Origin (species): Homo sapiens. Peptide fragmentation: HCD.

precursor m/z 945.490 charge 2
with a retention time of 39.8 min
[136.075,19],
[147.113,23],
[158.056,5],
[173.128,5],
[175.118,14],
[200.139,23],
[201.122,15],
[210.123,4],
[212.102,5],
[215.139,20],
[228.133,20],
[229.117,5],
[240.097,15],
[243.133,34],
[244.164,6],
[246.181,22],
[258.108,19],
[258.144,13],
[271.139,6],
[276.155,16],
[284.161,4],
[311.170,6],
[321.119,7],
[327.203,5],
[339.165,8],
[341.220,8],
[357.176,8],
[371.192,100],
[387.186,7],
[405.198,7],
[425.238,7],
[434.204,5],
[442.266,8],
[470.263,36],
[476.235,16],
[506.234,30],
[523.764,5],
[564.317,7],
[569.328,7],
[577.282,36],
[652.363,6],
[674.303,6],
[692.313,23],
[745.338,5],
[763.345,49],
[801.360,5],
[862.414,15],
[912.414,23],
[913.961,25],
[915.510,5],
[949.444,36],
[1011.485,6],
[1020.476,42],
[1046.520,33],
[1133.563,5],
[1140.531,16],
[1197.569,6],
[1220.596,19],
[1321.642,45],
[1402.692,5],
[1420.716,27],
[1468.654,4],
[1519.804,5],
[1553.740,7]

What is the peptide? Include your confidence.
LEQVVTSIASVADTAEEK
Match probability: 0.99

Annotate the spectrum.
{"147.11": "y(1) +K", "276.16": "y(2) +E", "405.20": "y(3) +E", "476.24": "y(4) +A", "577.28": "y(5) +T", "692.31": "y(6) +D", "763.35": "y(7) +A", "862.41": "y(8) +V", "949.44": "y(9) +S", "1020.48": "y(10) +A", "1133.56": "y(11) +I", "1220.60": "y(12) +S", "1321.64": "y(13) +T", "1420.72": "y(14) +V", "243.13": "b(2) +LE", "371.19": "b(3) +Q", "470.26": "b(4) +V", "569.33": "b(5) +V", "258.14": "y(2)-H2O", "387.19": "y(3)-H2O", "674.30": "y(6)-H2O", "745.34": "y(7)-H2O", "1402.69": "y(14)-H2O", "652.36": "b(6)-H2O", "215.14": "a(2)", "442.27": "a(4)", "173.13": "int(VT-CO)", "200.14": "int(QV-CO)", "201.12": "int(VT)", "228.13": "int(QV)", "240.10": "int(EQ-H2O)", "258.11": "int(EQ)", "327.20": "int(QVV)", "339.17": "int(EQV-H2O)", "357.18": "int(EQV)"}

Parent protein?
Importin-5 (IPO5, O00410), residues 509 to 526.